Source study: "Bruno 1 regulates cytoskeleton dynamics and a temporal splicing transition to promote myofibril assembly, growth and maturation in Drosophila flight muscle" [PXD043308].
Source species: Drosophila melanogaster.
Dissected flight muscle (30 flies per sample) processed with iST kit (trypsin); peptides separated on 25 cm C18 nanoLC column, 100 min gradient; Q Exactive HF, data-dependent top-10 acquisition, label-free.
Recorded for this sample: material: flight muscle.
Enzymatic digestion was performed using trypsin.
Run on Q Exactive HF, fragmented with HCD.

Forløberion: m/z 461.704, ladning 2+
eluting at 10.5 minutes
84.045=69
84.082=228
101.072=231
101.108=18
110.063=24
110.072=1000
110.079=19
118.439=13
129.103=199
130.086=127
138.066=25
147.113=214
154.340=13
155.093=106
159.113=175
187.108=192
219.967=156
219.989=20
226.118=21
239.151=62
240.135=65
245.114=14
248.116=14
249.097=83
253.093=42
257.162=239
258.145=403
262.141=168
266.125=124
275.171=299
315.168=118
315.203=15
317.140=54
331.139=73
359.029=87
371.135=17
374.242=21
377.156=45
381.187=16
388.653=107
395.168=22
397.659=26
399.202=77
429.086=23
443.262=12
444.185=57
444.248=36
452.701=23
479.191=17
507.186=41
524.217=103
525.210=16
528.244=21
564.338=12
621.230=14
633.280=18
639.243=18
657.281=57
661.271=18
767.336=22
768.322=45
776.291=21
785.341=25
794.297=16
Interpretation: HQEEHDK (confidence 99%)
Modifications: none | Chemical formula: C37H55N13O15 | Monoisotopic mass: 921.3941 Da | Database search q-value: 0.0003 | Source protein: Levy, isoform A (levy, Q9W1N3) | Residues: 61-67 | Taxon: Drosophila melanogaster
Marked peaks: 84.045 [imm(E-H2O)], 84.082 [imm(K-NH3)], 101.072 [imm(Q)], 101.108 [imm(K)], 110.072 [imm(H)], 129.103 [y(1)-H2O], 130.086 [y(1)-NH3], 147.113 [y(1)], 245.114 [y(2)-NH3], 248.116 [b(2)-H2O], 249.097 [b(2)-NH3], 253.093 [int. HD], 262.141 [y(2)], 266.125 [b(2)], 331.139 [b(5)²⁺], 377.156 [b(3)-H2O], 381.187 [y(3)-H2O], 388.653 [b(6)²⁺], 395.168 [b(3)], 399.202 [y(3)], 452.701 [parent-H2O²⁺], 507.186 [b(4)-NH3], 524.217 [b(4)], 528.244 [y(4)], 633.280 [a(5)], 657.281 [y(5)], 661.271 [b(5)], 767.336 [y(6)-H2O], 768.322 [y(6)-NH3], 776.291 [b(6)], 785.341 [y(6)]